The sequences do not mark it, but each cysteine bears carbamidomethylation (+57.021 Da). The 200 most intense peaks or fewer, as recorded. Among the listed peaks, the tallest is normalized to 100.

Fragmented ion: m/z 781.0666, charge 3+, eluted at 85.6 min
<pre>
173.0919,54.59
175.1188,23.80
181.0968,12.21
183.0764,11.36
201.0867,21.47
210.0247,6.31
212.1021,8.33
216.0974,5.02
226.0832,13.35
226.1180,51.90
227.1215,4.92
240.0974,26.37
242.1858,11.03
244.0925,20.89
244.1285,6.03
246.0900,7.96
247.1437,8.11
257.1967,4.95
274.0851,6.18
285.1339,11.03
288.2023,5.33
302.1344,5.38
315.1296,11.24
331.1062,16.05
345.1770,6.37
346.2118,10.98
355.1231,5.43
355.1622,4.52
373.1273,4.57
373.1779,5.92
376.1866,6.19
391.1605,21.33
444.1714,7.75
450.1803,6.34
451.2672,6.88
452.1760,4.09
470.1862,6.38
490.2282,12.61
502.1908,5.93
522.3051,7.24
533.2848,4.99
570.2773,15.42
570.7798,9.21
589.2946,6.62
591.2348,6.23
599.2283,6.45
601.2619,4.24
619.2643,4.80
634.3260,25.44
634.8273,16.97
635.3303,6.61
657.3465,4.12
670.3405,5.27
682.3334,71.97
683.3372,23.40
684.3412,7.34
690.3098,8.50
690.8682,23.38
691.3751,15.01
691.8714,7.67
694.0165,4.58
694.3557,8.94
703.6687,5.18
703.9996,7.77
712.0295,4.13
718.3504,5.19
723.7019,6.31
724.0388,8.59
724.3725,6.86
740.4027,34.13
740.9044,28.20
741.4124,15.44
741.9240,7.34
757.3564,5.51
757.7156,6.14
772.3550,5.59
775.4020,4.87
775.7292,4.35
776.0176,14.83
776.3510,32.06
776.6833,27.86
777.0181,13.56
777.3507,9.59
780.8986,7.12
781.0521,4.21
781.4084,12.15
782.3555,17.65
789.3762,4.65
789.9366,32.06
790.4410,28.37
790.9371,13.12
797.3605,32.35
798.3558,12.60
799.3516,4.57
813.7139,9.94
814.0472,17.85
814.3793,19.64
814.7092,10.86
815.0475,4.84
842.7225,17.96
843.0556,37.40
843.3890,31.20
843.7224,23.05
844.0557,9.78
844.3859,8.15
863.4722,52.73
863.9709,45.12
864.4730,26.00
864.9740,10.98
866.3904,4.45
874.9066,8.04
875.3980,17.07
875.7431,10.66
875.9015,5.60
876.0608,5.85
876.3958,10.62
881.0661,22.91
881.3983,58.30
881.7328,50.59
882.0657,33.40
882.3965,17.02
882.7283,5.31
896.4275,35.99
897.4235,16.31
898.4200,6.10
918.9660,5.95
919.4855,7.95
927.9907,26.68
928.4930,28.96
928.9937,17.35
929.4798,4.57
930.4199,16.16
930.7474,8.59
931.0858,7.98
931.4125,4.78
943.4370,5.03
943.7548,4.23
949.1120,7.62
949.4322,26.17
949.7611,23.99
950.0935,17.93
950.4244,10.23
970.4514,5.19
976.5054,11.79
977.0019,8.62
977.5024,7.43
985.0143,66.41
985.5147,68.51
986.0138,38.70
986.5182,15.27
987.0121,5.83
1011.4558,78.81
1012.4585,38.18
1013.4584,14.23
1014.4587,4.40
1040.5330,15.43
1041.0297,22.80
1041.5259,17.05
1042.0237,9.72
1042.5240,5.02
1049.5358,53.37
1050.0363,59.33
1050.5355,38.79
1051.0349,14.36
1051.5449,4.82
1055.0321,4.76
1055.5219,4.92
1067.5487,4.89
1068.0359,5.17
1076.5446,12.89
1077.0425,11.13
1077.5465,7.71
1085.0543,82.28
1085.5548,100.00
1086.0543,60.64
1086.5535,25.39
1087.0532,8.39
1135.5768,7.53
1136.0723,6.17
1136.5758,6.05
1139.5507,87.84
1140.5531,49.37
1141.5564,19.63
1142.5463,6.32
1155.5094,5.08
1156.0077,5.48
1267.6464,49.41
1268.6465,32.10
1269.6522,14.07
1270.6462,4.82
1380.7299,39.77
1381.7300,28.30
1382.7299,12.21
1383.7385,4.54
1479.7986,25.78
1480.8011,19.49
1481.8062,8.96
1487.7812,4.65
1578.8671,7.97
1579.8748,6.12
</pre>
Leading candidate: ATAENEFVVLKKDVDCAYLR
ID confidence: confident
Modified residues: only the fixed ones | Chemical formula: C103H165N27O33S | Monoisotopic mass: 2340.1784 Da | Backbone bonds with an ion: 19 of 19 | From protein: Keratin, type II cuticular Hb5 (KRT85, P78386) | Organism: Homo sapiens | Precursor neutral mass: 2340.178 Da
Peak annotations:
mz,ion
173.0919,b2
175.1188,y1
183.0764,AE-H2O internal
201.0867,AE internal
216.0974,EN-CO internal
226.0832,EN-H2O internal
226.1180,b3-H2O
227.1215,b3-H2O M+1
242.1858,LK internal
244.0925,EN internal
244.1285,b3
247.1437,FV internal
257.1967,KK internal
288.2023,y2
302.1344,TAE internal
315.1296,AEN internal
346.2118,FVV internal
355.1622,b4-H2O
376.1866,EFV internal
391.1605,NEF internal
444.1714,AENE internal
451.2672,y3
470.1862,b5-NH3
490.2282,NEFV internal
522.3051,y4
570.2773,y9 2+
570.7798,y9 2+ M+1
599.2283,b6-NH3
634.3260,y10 2+
634.8273,y10 2+ M+1
635.3303,y10 2+ M+2
682.3334,y5
683.3372,y5 M+1
684.3412,y5 M+2
690.8682,y11 2+
691.3751,y11 2+ M+1
691.8714,y11 2+ M+2
723.7019,y18 3+
724.0388,y18 3+ M+1
724.3725,y18 3+ M+2
740.4027,y12 2+
740.9044,y12 2+ M+1
741.4124,y12 2+ M+2
789.9366,y13 2+
790.4410,y13 2+ M+1
790.9371,y13 2+ M+2
797.3605,y6
863.4722,y14 2+
863.9709,y14 2+ M+1
864.4730,y14 2+ M+2
864.9740,y14 2+ M+3
896.4275,y7
897.4235,y7 M+1
898.4200,y7 M+2
919.4855,y15-NH3 2+
927.9907,y15 2+
928.4930,y15 2+ M+1
928.9937,y15 2+ M+2
976.5054,y16-NH3 2+
977.0019,y16-NH3 2+ M+1
977.5024,y16-NH3 2+ M+2
985.0143,y16 2+
985.5147,y16 2+ M+1
986.0138,y16 2+ M+2
986.5182,y16 2+ M+3
1011.4558,y8
1012.4585,y8 M+1
1013.4584,y8 M+2
1014.4587,y8 M+3
1040.5330,y17-H2O 2+
1041.0297,y17-NH3 2+
1041.5259,y17-NH3 2+ M+1
1042.0237,y17-NH3 2+ M+2
1042.5240,y17-NH3 2+ M+3
1049.5358,y17 2+
1050.0363,y17 2+ M+1
1050.5355,y17 2+ M+2
1051.0349,y17 2+ M+3
1076.5446,y18-NH3 2+
1077.0425,y18-NH3 2+ M+1
1077.5465,y18-NH3 2+ M+2
1085.0543,y18 2+
1085.5548,y18 2+ M+1
1086.0543,y18 2+ M+2
1086.5535,y18 2+ M+3
1135.5768,y19 2+
1136.0723,y19 2+ M+1
1136.5758,y19 2+ M+2
1139.5507,y9
1140.5531,y9 M+1
1141.5564,y9 M+2
1267.6464,y10
1268.6465,y10 M+1
1269.6522,y10 M+2
1270.6462,y10 M+3
1380.7299,y11
1381.7300,y11 M+1
1382.7299,y11 M+2
1383.7385,y11 M+3
1479.7986,y12
1480.8011,y12 M+1
1481.8062,y12 M+2
1578.8671,y13
1579.8748,y13 M+1

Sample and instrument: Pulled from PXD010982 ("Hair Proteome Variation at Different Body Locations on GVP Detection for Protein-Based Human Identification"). The origin of the sample is Homo sapiens. Recorded for this sample: material: hair. Protease used: trypsin. Run on Q Exactive, fragmented with HCD.